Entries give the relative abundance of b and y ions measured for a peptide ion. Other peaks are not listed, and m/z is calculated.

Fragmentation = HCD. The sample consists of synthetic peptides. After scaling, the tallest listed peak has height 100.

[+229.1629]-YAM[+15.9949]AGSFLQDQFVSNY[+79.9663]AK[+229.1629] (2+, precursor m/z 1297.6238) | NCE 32
376.28 | 16 y1+
393.23 | 9 b1+
447.31 | 7 y2+
464.27 | 9 b2+
611.31 | 5 b3+
682.34 | 3 b4+
690.34 | 5 y3+
739.36 | 3 b5+
804.39 | 5 y4+
826.40 | 4 b6+
891.42 | 23 y5+
973.47 | 4 b7+
990.49 | 7 y6+
1086.55 | 4 b8+
1137.55 | 5 y7+
1214.61 | 3 b9+
1265.61 | 100 y8+
1329.63 | 8 b10+
1380.64 | 4 y9+
1457.69 | 2 b11+
1604.76 | 3 b12+
1621.78 | 3 y11+
1703.83 | 2 b13+
1768.85 | 2 y12+
1912.90 | 2 y14+

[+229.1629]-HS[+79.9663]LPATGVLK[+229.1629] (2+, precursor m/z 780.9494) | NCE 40
367.23 | 49 b1+
376.28 | 100 y1+
489.36 | 45 y2+
588.43 | 6 y3+
593.32 | 16 b9++
645.45 | 24 y4+
746.50 | 14 y5+
817.53 | 10 y6+
914.59 | 58 y7+
1027.67 | 6 y8+

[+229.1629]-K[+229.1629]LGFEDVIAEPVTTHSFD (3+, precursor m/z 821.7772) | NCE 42
281.11 | 1 y2+
294.22 | 2 b1++
350.76 | 2 b2++
379.27 | 3 b3++
452.80 | 3 b4++
505.20 | 3 y4+
517.33 | 6 b5++
574.84 | 100 b6++
587.43 | 5 b1+
624.37 | 38 b7++
680.92 | 19 b8++
700.51 | 1 b2+
716.43 | 11 b9++
757.53 | 1 b3+
780.96 | 7 b10++
1033.64 | 1 b5+
1148.67 | 8 b6+
1247.74 | 3 b7+

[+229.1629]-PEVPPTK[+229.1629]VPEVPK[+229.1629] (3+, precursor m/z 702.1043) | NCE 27
653.91 | 3 b8++
701.44 | 4 y4+
702.44 | 100 b9++
775.49 | 2 y10++
798.49 | 1 y5+

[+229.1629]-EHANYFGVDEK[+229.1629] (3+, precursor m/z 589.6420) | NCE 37
248.64 | 16 b2++
284.16 | 16 b3++
341.18 | 100 b4++
359.21 | 7 b1+
360.21 | 1 y4++
376.28 | 21 y1+
422.71 | 26 b5++
496.27 | 22 b2+
505.32 | 31 y2+
524.76 | 6 b7++
567.31 | 14 b3+
620.35 | 42 y3+
681.35 | 25 b4+
719.41 | 9 y4+
776.44 | 37 y5+
844.42 | 8 b5+
923.50 | 8 y6+
991.48 | 1 b6+
1048.51 | 3 b7+
1086.57 | 1 y7+

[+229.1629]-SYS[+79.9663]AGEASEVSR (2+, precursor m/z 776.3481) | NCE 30
175.12 | 50 y1+
262.15 | 22 y2+
317.20 | 59 b1+
361.22 | 60 y3+
480.27 | 45 b2+
490.26 | 7 y4+
577.29 | 16 y5+
648.33 | 74 y6+
777.37 | 22 y7+
834.40 | 41 y8+
904.37 | 24 b6+
905.43 | 100 y9+
1191.48 | 14 b9+
1290.55 | 9 b10+

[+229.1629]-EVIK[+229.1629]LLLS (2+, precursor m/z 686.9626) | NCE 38
359.21 | 23 b1+
458.28 | 26 b2+
464.82 | 39 b4++
507.86 | 7 y7++
521.36 | 74 b5++
571.37 | 14 b3+
577.90 | 100 b6++
634.44 | 58 b7++
802.56 | 9 y5+
915.64 | 7 y6+
1014.71 | 9 y7+

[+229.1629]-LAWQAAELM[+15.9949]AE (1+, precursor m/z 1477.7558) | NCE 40
148.06 | 1 y1+
343.25 | 78 b1+
414.29 | 100 b2+
600.37 | 39 b3+
728.43 | 52 b4+
799.47 | 31 b5+
870.50 | 19 b6+
999.55 | 11 b7+
1112.63 | 2 b8+

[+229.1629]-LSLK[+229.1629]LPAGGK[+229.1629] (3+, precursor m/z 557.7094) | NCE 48
329.71 | 3 y5++
343.25 | 63 b1+
376.28 | 21 y1+
386.25 | 9 y6++
430.29 | 72 b2+
433.30 | 17 y2+
450.82 | 56 b4++
490.32 | 46 y3+
507.36 | 13 b5++
543.37 | 29 b3+
555.89 | 1 b6++
561.36 | 29 y4+
564.88 | 3 y7++
591.40 | 2 b7++
619.92 | 1 b8++
621.42 | 2 y8++
658.41 | 100 y5+
664.94 | 4 y9++
771.49 | 16 y6+
900.63 | 6 b4+
1013.71 | 1 b5+

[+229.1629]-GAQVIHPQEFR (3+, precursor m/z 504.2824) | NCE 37
120.08 | 3 imm(F)
175.12 | 11 y1+
226.12 | 9 y3++
287.19 | 2 b1+
322.19 | 23 y2+
338.67 | 15 y5++
358.23 | 8 b2+
407.20 | 5 y6++
418.25 | 5 b6++
451.23 | 7 y3+
486.29 | 64 b3+
530.81 | 3 b8++
579.29 | 14 y4+
585.36 | 88 b4+
595.33 | 3 b9++
676.34 | 100 y5+
698.44 | 48 b5+
813.40 | 20 y6+
835.50 | 4 b6+
926.48 | 5 y7+
1025.55 | 1 y8+